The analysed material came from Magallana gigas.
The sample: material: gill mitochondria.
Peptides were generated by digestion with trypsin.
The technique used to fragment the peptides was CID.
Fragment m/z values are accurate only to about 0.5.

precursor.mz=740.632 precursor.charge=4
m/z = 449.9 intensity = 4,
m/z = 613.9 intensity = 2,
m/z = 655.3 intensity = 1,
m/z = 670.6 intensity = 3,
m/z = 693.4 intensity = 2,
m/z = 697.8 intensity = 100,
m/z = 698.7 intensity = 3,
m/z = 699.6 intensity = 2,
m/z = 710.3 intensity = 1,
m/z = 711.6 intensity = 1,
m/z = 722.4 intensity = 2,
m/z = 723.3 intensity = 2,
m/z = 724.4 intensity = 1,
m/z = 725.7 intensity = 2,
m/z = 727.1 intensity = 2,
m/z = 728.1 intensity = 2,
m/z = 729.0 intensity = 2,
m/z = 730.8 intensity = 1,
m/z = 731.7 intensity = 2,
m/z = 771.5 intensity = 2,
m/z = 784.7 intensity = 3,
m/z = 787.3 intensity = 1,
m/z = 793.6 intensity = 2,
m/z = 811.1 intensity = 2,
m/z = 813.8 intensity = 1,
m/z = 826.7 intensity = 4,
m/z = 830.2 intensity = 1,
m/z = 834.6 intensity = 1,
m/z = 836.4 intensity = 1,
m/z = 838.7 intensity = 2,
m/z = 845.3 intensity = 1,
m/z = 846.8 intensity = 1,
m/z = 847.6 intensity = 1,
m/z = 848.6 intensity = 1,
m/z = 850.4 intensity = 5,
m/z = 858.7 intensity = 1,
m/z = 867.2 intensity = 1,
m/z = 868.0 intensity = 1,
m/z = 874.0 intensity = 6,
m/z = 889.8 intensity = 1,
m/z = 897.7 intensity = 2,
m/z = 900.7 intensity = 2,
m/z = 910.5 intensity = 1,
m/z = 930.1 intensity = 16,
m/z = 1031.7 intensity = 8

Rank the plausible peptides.
ATPAAAVKPFFYQDILQAEGPHDTPFK (almost certain, 99%)

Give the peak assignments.
- y8(2+), 449.9
- y12(2+), 670.6
- b8-17, 693.4
- y13(2+), 727.1
- y14(2+), 784.7
- y20(3+), 793.6
- y21(3+), 826.7
- y22(3+), 850.4
- y23(3+), 874.0
- y16(2+) or y25(3+), 930.1
- b19(2+), 1031.7

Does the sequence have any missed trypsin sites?
Zero.

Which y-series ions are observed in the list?
y8, y12, y13, y14, y20, y21, y22 and y23.